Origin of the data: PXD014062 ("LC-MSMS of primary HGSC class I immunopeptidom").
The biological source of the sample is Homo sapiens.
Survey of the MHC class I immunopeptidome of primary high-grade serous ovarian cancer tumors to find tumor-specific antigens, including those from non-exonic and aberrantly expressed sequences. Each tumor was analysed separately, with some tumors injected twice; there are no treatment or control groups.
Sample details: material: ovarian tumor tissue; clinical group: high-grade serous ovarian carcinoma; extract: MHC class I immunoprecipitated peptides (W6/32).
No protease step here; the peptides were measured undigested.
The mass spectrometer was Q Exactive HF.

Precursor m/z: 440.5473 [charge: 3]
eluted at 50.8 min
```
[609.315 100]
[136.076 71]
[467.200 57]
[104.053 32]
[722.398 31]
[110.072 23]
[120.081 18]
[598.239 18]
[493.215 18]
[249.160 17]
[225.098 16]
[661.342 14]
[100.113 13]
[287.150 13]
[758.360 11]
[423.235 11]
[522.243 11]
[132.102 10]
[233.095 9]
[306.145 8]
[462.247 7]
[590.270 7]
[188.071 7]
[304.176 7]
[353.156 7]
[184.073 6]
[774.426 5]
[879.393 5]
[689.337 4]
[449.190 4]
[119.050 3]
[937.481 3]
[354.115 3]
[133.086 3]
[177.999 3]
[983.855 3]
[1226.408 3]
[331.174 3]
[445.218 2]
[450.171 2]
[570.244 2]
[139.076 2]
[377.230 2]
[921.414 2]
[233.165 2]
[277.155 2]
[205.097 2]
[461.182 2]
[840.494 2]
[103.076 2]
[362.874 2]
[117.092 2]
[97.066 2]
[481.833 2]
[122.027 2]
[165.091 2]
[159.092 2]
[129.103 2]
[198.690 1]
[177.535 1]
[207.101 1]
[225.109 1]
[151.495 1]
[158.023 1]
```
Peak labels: 205.10 = y1, 306.15 = y2, 462.25 = y3, 609.32 = y4, 722.40 = y5, 225.10 = b2, 353.16 = b4, 467.20 = b5, 598.24 = b6, 445.22 = y3-NH3, 449.19 = b5-H2O, 450.17 = b5-NH3, 570.24 = a6, 304.18 = int(FR), 104.05 = M immonium, 110.07 = H immonium, 120.08 = F immonium, 159.09 = W immonium
ID: HSAGNMLFRTW, very high
Modifications: none; Chemical formula: C59H86N18O15S; Precursor mass error: -3.0 ppm; Explained intensity: 54%; Bonds covered: 8 of 10; Observed mass: 1318.620 Da